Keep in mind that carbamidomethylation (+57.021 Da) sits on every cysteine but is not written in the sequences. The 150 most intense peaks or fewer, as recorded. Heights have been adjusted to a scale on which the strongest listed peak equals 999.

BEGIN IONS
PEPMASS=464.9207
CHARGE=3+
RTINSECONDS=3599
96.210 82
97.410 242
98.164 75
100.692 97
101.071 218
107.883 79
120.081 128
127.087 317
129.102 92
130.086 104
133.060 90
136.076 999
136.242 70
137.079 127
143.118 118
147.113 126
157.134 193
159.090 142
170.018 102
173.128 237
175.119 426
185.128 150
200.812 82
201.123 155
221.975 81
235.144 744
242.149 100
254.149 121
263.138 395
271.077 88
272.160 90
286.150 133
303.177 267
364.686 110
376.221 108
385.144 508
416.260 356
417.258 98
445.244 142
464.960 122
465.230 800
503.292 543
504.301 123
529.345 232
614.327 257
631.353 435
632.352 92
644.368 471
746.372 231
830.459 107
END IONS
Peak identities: {"101.07": "imm. Q", "136.08": "imm. Y", "137.08": "imm. Y isotope", "157.13": "int. LA-CO", "173.13": "int. SL-CO", "175.12": "y1", "185.13": "int. LA", "201.12": "int. SL", "235.14": "a2", "242.15": "int. LQ", "254.15": "int. LAS-H2O", "263.14": "b2", "272.16": "int. LAS", "286.15": "y2-NH3", "303.18": "y2", "364.69": "y6-H2O++", "376.22": "b3", "416.26": "y3", "503.29": "y4", "614.33": "y5-NH3", "631.35": "y5", "632.35": "y5 isotope", "746.37": "y6"}
Best hit: YVLASLDQSLQR, confident
Monoisotopic mass: 1391.7409 Da | Explained intensity: 58% | Cleavages seen: 8 of 11 | Order not shown by the fragments: Y1-V2, A4-L6

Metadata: enzyme=trypsin. Spectra from Q Exactive, fragmentation method HCD.